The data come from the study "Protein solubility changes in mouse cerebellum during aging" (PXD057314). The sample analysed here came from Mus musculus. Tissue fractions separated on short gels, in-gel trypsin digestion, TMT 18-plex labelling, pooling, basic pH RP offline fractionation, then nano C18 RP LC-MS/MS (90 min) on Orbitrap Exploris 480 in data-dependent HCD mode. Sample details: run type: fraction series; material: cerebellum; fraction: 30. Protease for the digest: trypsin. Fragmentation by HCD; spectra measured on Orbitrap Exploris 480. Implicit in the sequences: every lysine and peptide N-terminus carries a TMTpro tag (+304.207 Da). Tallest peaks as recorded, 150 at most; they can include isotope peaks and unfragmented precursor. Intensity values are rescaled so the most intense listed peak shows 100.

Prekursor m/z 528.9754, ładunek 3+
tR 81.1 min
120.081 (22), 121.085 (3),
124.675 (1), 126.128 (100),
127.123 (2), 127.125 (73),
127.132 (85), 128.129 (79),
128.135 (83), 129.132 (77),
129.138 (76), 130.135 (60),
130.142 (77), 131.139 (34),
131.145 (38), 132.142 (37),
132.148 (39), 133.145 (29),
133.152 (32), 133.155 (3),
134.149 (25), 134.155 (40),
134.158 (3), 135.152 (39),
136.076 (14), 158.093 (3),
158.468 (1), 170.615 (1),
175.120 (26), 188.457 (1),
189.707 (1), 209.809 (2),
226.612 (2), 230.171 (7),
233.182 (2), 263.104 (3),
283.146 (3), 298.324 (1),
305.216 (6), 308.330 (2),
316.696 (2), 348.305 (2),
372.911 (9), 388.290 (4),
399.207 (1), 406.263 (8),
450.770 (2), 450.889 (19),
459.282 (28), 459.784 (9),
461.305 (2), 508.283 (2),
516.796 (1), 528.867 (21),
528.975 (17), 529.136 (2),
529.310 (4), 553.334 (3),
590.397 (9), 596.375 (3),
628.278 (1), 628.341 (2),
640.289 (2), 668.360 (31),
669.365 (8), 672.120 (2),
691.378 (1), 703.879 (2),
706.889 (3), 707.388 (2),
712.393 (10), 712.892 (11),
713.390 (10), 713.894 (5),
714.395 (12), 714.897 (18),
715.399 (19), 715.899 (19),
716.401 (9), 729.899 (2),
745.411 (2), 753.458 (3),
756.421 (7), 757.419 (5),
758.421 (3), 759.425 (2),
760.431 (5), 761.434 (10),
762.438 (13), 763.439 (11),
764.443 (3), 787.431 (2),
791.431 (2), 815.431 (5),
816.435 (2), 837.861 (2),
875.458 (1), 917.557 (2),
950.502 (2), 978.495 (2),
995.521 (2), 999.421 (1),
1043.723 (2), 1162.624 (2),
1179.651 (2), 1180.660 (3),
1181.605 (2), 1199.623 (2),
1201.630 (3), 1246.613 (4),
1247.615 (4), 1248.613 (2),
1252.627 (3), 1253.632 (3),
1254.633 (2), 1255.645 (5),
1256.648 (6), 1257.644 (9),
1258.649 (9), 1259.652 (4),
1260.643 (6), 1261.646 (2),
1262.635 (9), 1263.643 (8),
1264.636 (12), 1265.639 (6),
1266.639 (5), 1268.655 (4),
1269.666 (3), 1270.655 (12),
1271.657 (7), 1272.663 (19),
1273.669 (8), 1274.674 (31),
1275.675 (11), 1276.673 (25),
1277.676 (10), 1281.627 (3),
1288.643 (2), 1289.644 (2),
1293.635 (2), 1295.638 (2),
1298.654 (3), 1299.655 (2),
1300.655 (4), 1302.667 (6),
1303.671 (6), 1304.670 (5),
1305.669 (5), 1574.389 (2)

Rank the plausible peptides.
TFDFYKR [very strong]

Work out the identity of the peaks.
tag reporter: 126.128
tag reporter: 127.132
tag reporter: 128.135
tag reporter: 128.129
tag reporter: 129.132
tag reporter: 130.142
tag reporter: 129.138
tag reporter: 127.125
tag reporter: 130.135
tag reporter: 134.155
tag reporter: 132.148
tag reporter: 135.152
tag reporter: 131.145
tag reporter: 132.142
tag reporter: 131.139
tag reporter: 133.152
b3: 668.360
tag reporter: 133.145
y4(2+): 459.282
y1: 175.120
tag reporter: 134.149
imm(F): 120.081
parent(3+): 528.975
imm(Y): 136.076
y2-17: 590.397
y4(2+) M+1: 459.784
b3 M+1: 669.365
b1: 406.263
intact tag: 305.216
b4: 815.431
parent(3+) M+1: 529.310
y1-17: 158.093
b2: 553.334
y3-17: 753.458
tag reporter: 134.158
imm(F) M+1: 121.085
tag reporter: 133.155
y4: 917.557
b5: 978.495
b4 M+1: 816.435
a5: 950.502
y6: 1179.651
a4: 787.431
tag reporter: 127.123
y4-17(2+): 450.770
y6-17: 1162.624
y5-17(2+): 508.283
y5(2+): 516.796